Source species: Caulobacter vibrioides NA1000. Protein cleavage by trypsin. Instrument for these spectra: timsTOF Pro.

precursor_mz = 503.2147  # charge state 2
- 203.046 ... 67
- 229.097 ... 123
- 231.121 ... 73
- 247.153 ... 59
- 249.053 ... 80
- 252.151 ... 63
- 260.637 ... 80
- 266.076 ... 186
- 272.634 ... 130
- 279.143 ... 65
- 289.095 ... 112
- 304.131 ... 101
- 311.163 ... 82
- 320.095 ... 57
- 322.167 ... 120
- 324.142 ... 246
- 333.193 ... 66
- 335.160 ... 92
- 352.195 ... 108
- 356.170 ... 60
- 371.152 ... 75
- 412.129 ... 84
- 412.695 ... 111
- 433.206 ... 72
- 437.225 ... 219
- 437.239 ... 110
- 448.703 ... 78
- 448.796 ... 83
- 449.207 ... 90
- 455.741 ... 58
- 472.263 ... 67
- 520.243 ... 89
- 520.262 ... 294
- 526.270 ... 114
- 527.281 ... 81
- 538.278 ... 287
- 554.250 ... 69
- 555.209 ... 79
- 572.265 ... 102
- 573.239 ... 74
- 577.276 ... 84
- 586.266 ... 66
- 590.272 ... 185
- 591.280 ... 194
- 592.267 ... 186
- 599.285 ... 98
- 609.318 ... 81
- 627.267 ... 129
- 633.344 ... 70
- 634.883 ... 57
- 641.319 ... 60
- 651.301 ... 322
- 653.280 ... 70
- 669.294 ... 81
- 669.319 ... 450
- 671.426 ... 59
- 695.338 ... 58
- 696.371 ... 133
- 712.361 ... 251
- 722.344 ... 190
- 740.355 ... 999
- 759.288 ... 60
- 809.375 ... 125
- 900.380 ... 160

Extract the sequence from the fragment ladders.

With m/z 503.2147 and charge 2+, the precursor has a neutral mass of 1004.415 Da.

The b series is read from the N-terminus and starts from a proton (1.007):
b2 324.142: +323.135 = a gap that fits H + W (order open)
b3 437.225: +113.083 = L/I
b4 538.278: +101.053 = T
b5 669.319: +131.041 = M
b6 740.355: +71.036 = A
b7 900.380: +160.025 = C(+57.02)
Interval from the last b ion to the full peptide (MH+ less H2O): 87.03 = S

Result: <gap 323.135>LTMAC[+57.0215]S, incomplete where a mass is shown. Mass does not tell L from I, so L stands for either.

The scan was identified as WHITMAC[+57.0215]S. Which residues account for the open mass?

The gap of 323.135 is WH, calculated 323.138.
Total: 1004.421 Da calculated, 1004.415 Da from the precursor.

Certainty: fairly high
Annotated peaks:
266.08  y2
324.14  b2
437.23  b3
538.28  b4
669.32  b5
335.16  b5 2+
740.36  b6
900.38  b7
520.26  b4-H2O
260.64  b4-H2O 2+
651.30  b5-H2O
722.34  b6-H2O
641.32  a5
304.13  int(TMA)
352.20  int(HIT)